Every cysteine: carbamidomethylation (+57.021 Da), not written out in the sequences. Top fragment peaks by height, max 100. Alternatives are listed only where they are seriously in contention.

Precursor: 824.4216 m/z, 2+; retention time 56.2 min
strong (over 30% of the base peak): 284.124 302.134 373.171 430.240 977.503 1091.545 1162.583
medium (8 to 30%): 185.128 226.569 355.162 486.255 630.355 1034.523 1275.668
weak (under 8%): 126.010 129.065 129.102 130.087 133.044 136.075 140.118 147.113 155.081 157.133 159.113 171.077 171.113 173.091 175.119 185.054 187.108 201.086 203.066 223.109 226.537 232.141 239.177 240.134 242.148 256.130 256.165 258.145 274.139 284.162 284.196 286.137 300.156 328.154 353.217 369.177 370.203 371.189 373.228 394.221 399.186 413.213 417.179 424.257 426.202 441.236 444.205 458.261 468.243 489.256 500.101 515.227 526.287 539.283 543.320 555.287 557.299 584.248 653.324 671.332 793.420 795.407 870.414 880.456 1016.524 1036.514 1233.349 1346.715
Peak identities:
- 129.065: int(AG)
- 136.075: Imm-Y
- 155.081: int(GP)
- 157.133: int(AL-28)
- 159.113: int(SV-28)
- 171.113: int(VA)
- 175.119: y1
- 185.054: b2-18
- 185.128: int(AL)
- 187.108: int(SV)
- 203.066: b2
- 232.141: y2
- 240.134: int(SVA-18)
- 242.148: int(LAG)
- 256.130: int(PTG)
- 256.165: int(ALA)
- 258.145: int(SVA)
- 274.139: a3
- 284.124: b3-18
- 284.196: int(VAL)
- 302.134: b3
- 355.162: b4-18
- 373.171: b4
- 413.213: y4-17
- 430.240: y4
- 458.261: a5
- 468.243: b5-18
- 486.255: b5
- 489.256: y9^2+
- 539.283: b6-18
- 543.320: y5
- 630.355: y6
- 653.324: b8-18
- 671.332: b8
- 793.420: y7
- 880.456: y8
- 977.503: y9
- 1016.524: y10-18
- 1034.523: y10
- 1091.545: y11
- 1162.583: y12
- 1275.668: y13
- 1346.715: y14
Likeliest peptide: DSVALAGGPSYSIPTGR
Match confidence: 0.99
Modified residues: none; Elemental formula: C71H114N20O25; Error: +1.4 ppm; Backbone bonds with an ion: 14 of 16; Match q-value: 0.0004; Protein's organism: Arabidopsis thaliana

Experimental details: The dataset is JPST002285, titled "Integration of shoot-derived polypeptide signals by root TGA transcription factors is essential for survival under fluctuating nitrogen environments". Species: Arabidopsis thaliana. Cleavage enzyme: trypsin. Spectra from Orbitrap Exploris 480, fragmentation method HCD.